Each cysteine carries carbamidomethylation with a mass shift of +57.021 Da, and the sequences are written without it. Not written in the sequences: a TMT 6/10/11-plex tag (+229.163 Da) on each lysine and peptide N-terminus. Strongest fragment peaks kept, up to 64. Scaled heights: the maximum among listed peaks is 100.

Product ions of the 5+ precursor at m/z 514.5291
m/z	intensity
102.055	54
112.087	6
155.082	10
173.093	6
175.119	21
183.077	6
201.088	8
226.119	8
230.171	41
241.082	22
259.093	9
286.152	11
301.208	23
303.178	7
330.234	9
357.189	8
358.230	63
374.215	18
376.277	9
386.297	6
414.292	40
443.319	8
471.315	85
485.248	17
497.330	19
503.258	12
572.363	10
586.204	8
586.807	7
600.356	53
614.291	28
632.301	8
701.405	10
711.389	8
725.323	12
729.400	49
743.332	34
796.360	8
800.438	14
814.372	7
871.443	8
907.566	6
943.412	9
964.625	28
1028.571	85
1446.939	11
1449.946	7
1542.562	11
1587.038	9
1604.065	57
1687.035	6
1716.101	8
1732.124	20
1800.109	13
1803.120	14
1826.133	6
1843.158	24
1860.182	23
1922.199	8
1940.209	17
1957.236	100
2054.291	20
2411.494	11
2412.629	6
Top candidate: AITPPQQPYKKRPK
Confidence: 0.99
Theoretical neutral mass: 2567.6087 Da
Mass error: +0.2 ppm
Share of listed intensity explained: 35%
Peak labels: 376.277 -> y1; 1604.065 -> y7; 1732.124 -> y8; 1860.182 -> y9; 1957.236 -> y10; 2054.291 -> y11; 301.208 -> b1; 414.292 -> b2; 1940.209 -> b11; 1587.038 -> y7-NH3; 1843.158 -> y9-NH3; 497.330 -> b3-H2O; 1922.199 -> b11-H2O; 386.297 -> a2; 614.291 -> int PQQPY; 112.087 -> imm(R-NH3); 230.171 -> whole tag

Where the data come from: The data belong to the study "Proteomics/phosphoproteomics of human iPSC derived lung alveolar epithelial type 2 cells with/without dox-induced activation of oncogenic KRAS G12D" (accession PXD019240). Origin (species): Homo sapiens. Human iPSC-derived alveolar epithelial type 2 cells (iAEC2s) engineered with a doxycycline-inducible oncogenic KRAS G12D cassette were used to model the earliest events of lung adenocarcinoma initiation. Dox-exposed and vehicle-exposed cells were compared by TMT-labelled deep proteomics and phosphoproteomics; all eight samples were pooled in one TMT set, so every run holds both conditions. Experimental condition: strain: iPSC line with NKX2-1 GFP and SFTPC tdTomato reporters; material: iPSC-derived alveolar epithelial type 2 cells; genotype: doxycycline-inducible KRAS G12D in AAVS1; extract: whole proteome; tmt mix: doxycycline vs vehicle. The digesting enzyme was trypsin. The instrument in this experiment was Q Exactive HF-X. Fragment peaks have been charge-reduced to 1+ wherever their charge could be determined.